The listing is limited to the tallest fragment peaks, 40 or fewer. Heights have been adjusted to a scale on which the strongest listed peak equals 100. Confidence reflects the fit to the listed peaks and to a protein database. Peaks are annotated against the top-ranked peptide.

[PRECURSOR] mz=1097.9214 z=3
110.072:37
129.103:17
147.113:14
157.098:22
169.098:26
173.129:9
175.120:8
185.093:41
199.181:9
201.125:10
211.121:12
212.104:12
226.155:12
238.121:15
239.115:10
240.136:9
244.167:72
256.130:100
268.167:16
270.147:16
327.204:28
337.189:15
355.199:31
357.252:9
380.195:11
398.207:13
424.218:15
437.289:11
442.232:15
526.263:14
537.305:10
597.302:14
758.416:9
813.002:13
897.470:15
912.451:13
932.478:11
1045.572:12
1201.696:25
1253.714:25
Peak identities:
  129.103 y_1-H2O
  147.113 y_1
  157.098 a_2
  169.098 internal PA
  173.129 internal SL-CO
  185.093 b_2
  201.125 internal SL
  226.155 y_2-H2O
  238.121 b_3-H2O
  244.167 y_2
  256.130 b_3
  268.167 internal PAV
  270.147 internal PAT
  327.204 a_4
  337.189 b_4-H2O
  355.199 b_4
  357.252 y_3
  398.207 internal PATQ
  424.218 b_5-H2O
  442.232 b_5
  526.263 internal PATQQ
  537.305 b_6-H2O
  597.302 internal PATQQA
  1253.714 y_13
Candidate: SPAVSLSEPATQQASLDVEKPVGVAASLSDIPK
Est. probability: 90%
Share of listed intensity explained: 72% | From protein: Genetic suppressor element 1 (GSE1, Q14687) | Taxon: Homo sapiens | Precursor neutral mass: 3290.742 Da | Order taken from the database: S1-P2, L6-K20, P21-D30

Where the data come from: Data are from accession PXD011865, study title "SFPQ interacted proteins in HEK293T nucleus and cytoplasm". The sample comes from Homo sapiens. Nuclear and cytoplasmic fractionation of HEK293T cells with a commercial kit; anti-SFPQ immunoprecipitation with protein G magnetic beads, elution by boiling in SDS buffer; LC-MS/MS on LTQ Orbitrap Elite. Digestion enzyme: trypsin. Spectra were recorded on LTQ Orbitrap Elite using HCD fragmentation.